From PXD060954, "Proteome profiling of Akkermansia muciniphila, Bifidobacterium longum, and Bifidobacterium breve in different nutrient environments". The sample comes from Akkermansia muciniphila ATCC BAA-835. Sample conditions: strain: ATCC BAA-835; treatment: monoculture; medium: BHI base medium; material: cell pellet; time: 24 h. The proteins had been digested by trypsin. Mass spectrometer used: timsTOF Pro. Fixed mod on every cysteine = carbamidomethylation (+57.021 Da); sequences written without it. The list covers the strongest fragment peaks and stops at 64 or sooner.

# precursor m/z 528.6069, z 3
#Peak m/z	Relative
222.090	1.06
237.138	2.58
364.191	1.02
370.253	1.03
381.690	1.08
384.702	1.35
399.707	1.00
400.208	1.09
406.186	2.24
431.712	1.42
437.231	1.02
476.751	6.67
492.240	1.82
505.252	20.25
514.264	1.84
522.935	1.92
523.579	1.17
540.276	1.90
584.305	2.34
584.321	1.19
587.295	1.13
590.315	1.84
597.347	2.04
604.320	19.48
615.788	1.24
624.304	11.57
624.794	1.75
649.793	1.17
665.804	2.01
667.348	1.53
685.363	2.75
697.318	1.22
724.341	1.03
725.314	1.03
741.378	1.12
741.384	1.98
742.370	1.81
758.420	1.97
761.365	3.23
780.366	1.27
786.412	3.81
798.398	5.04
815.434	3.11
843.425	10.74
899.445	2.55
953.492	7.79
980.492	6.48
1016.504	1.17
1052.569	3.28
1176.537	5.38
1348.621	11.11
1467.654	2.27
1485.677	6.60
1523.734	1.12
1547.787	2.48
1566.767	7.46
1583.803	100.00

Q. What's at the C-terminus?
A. That is arginine (R).

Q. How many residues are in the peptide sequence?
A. The peptide is 14 residues long.

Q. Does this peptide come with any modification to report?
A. No modifications to list.

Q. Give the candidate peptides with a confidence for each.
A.
1. RLQEGTTGHVVCAR (99%)

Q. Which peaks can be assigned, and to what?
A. a3 = 370.253; b7-H2O(2+) = 384.702; y7(2+) = 399.707; y3 = 406.186; y9-NH3(2+) = 492.240; y4 = 505.252; parent-NH3(3+) = 522.935; b10(2+) = 540.276; b5 = 584.321; y5-NH3 = 587.295; y5 = 604.320; b6-H2O = 667.348; b6 = 685.363; y6 = 741.384; a7 = 758.420; b7 = 786.412; y7 = 798.398; a8 = 815.434; b8 = 843.425; y8 = 899.445; b9 = 980.492; parent = 1583.803
Likely interfering peptide: VHTAGADATHFSNTR (3+, m/z 528.92): y6 = 761.365; y11 = 1176.537; y13 = 1348.621; y14 = 1485.677